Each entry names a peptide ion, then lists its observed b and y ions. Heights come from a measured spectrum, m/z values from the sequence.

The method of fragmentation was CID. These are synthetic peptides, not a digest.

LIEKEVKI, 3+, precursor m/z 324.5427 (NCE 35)
132.102(3.0)(y(1)) 227.175(17.0)(b(2)) 260.197(2.0)(y(2)) 307.181(7.0)(b(5)²⁺) 308.705(8.0)(y(5)²⁺) 356.218(2.0)(b(3))
359.265(3.0)(y(3)) 373.226(100.0)(y(6)²⁺) 420.763(3.0)(b(7)²⁺) 429.768(80.0)(y(7)²⁺) 488.308(2.0)(y(4)) 616.403(1.0)(y(5))

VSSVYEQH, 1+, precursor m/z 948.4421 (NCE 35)
284.135(9.0)(y(2)) 373.208(3.0)(b(4)) 413.178(33.0)(y(3)) 536.271(7.0)(b(5)) 576.241(83.0)(y(4)) 665.314(26.0)(b(6))
675.310(34.0)(y(5)) 762.342(79.0)(y(6)) 793.373(100.0)(b(7)) 849.374(17.0)(y(7))

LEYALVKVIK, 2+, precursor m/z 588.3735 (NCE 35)
243.134(28.0)(b(2)) 260.197(7.0)(y(2)) 350.260(2.0)(y(6)²⁺) 359.265(11.0)(y(3)) 385.779(2.0)(y(7)²⁺) 406.197(12.0)(b(3))
458.779(4.0)(b(8)²⁺) 467.310(100.0)(y(8)²⁺) 477.234(11.0)(b(4)) 487.360(17.0)(y(4)) 531.832(19.0)(y(9)²⁺) 689.387(10.0)(b(6))
699.513(34.0)(y(6)) 770.550(37.0)(y(7)) 817.482(3.0)(b(7)) 916.550(15.0)(b(8)) 933.613(80.0)(y(8)) 1029.634(22.0)(b(9))
1062.656(3.0)(y(9))

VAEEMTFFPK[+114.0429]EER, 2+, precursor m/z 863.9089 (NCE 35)
300.155(2.0)(b(3)) 304.162(3.0)(y(2)) 429.198(5.0)(b(4)) 433.204(4.0)(y(3)) 460.235(2.0)(y(6)²⁺) 533.769(1.0)(y(7)²⁺)
560.238(5.0)(b(5)) 584.293(2.0)(y(8)²⁺) 647.810(1.0)(b(10)²⁺) 649.814(2.0)(y(9)²⁺) 661.286(6.0)(b(6)) 675.342(6.0)(y(4))
714.335(5.0)(y(10)²⁺) 772.395(100.0)(y(5)) 776.853(1.0)(b(12)²⁺) 778.856(5.0)(y(11)²⁺) 808.355(17.0)(b(7)) 814.375(5.0)(y(12)²⁺)
919.463(72.0)(y(6)) 955.423(16.0)(b(8)) 1052.476(1.0)(b(9)) 1066.532(30.0)(y(7)) 1167.579(28.0)(y(8)) 1294.614(3.0)(b(10))
1298.620(9.0)(y(9)) 1423.656(3.0)(b(11)) 1552.699(3.0)(b(12))

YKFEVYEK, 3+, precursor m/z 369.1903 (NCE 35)
147.113(7.0)(y(1)) 220.121(17.0)(b(3)²⁺) 269.647(11.0)(y(4)²⁺) 276.155(19.0)(y(2)) 284.642(11.0)(b(4)²⁺) 292.166(4.0)(b(2))
334.169(30.0)(y(5)²⁺) 407.703(8.0)(y(6)²⁺) 415.708(5.0)(b(6)²⁺) 439.219(100.0)(y(3)) 471.750(24.0)(y(7)²⁺) 480.229(9.0)(b(7)²⁺)
538.287(17.0)(y(4)) 568.277(22.0)(b(4)) 667.330(8.0)(y(5)) 814.398(1.0)(y(6))

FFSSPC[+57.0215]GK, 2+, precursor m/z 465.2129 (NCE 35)
295.144(40.0)(b(2)) 382.176(6.0)(b(3)) 548.250(7.0)(y(5)) 635.282(100.0)(y(6)) 782.350(3.0)(y(7)) 783.313(2.0)(b(7))

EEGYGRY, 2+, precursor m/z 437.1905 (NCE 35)
182.081(10.0)(y(1)) 259.092(3.0)(b(2)) 308.148(9.0)(y(5)²⁺) 338.182(10.0)(y(2)) 346.654(3.0)(b(6)²⁺) 372.669(1.0)(y(6)²⁺)
395.204(100.0)(y(3)) 558.267(6.0)(y(4)) 615.289(20.0)(y(5)) 692.300(3.0)(b(6))

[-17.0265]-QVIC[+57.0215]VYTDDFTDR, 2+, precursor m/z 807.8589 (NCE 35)
290.146(2.0)(y(2)) 324.192(6.0)(b(3)) 391.194(10.0)(y(3)) 484.222(15.0)(b(4)) 538.262(8.0)(y(4)) 566.251(3.0)(y(9)²⁺)
583.291(33.0)(b(5)) 646.267(48.0)(y(10)²⁺) 653.289(14.0)(y(5)) 702.809(36.0)(y(11)²⁺) 746.354(34.0)(b(6)) 752.343(20.0)(y(12)²⁺)
768.316(30.0)(y(6)) 847.402(15.0)(b(7)) 869.364(58.0)(y(7)) 962.429(4.0)(b(8)) 1032.427(100.0)(y(8)) 1077.456(5.0)(b(9))
1131.495(13.0)(y(9)) 1224.524(9.0)(b(10)) 1291.526(2.0)(y(10)) 1325.572(4.0)(b(11)) 1440.599(1.0)(b(12))

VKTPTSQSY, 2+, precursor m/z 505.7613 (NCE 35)
182.081(14.0)(y(1)) 228.171(44.0)(b(2)) 269.113(16.0)(y(2)) 329.218(18.0)(b(3)) 397.172(6.0)(y(3)) 415.224(15.0)(b(8)²⁺)
426.271(2.0)(b(4)) 456.227(3.0)(y(8)²⁺) 484.204(11.0)(y(4)) 527.319(6.0)(b(5)) 585.251(3.0)(y(5)) 614.351(2.0)(b(6))
682.304(32.0)(y(6)) 742.409(16.0)(b(7)) 783.352(100.0)(y(7)) 829.441(21.0)(b(8)) 911.447(5.0)(y(8))

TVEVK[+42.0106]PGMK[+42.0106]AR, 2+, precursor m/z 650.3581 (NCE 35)
201.123(2.0)(b(2)) 246.156(2.0)(y(2)) 302.665(1.0)(y(5)²⁺) 330.166(7.0)(b(3)) 416.262(7.0)(y(3)) 429.234(7.0)(b(4))
436.245(4.0)(y(7)²⁺) 485.779(7.0)(y(8)²⁺) 527.784(2.0)(b(9)²⁺) 547.302(4.0)(y(4)) 550.300(20.0)(y(9)²⁺) 563.302(4.0)(b(10)²⁺)
599.340(40.0)(b(5)) 599.834(8.0)(y(10)²⁺) 604.324(3.0)(y(5)) 696.393(1.0)(b(6)) 701.376(100.0)(y(6)) 753.414(1.0)(b(7))
871.482(22.0)(y(7)) 884.455(4.0)(b(8)) 970.550(9.0)(y(8)) 1054.560(3.0)(b(9)) 1099.593(5.0)(y(9)) 1125.597(3.0)(b(10))

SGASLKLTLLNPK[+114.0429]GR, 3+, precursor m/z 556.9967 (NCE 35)
216.098(2.0)(b(3)) 232.140(8.0)(y(2)) 286.169(47.0)(y(4)²⁺) 303.130(2.0)(b(4)) 329.200(2.0)(b(7)²⁺) 343.191(23.0)(y(5)²⁺)
379.724(1.0)(b(8)²⁺) 399.733(8.0)(y(6)²⁺) 416.214(5.0)(b(5)) 436.266(6.0)(b(9)²⁺) 456.275(8.0)(y(7)²⁺) 474.278(7.0)(y(3))
492.808(19.0)(b(10)²⁺) 506.799(3.0)(y(8)²⁺) 544.309(9.0)(b(6)) 549.830(6.0)(b(11)²⁺) 571.331(100.0)(y(4)) 598.356(2.0)(b(12)²⁺)
627.388(10.0)(y(10)²⁺) 657.393(5.0)(b(7)) 683.930(10.0)(y(11)²⁺) 685.374(51.0)(y(5)) 719.425(12.0)(b(13)²⁺) 727.446(21.0)(y(12)²⁺)
758.441(9.0)(b(8)) 762.965(9.0)(y(13)²⁺) 798.458(5.0)(y(6)) 871.525(37.0)(b(9)) 911.542(1.0)(y(7)) 984.609(18.0)(b(10))
1098.652(9.0)(b(11))